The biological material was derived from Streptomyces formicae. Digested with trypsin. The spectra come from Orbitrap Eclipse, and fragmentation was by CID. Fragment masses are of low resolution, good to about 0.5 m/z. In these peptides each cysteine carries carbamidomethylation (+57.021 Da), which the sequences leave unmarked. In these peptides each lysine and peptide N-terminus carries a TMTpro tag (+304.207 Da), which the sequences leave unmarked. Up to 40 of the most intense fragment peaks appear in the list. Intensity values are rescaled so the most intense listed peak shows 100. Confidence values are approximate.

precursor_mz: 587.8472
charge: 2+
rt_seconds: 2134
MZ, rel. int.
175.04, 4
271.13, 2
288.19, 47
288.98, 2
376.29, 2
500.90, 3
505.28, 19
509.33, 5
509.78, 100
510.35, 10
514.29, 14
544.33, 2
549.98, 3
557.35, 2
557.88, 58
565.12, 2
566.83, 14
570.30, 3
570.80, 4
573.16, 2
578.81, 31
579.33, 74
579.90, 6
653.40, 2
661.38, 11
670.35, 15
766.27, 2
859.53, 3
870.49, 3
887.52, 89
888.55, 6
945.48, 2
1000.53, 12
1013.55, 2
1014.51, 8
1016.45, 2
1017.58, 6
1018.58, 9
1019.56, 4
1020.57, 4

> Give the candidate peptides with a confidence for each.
{"AERPELR": 0.99}

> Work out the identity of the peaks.
175.04,y1
271.13,y2-NH3
288.19,y2
376.29,b1
505.28,b2
514.29,y4
578.81,parent-H2O^2
653.40,y5-NH3
661.38,b3
670.35,y5
859.53,a5
870.49,b5-NH3
887.52,b5
888.55,b5 M+1
1000.53,b6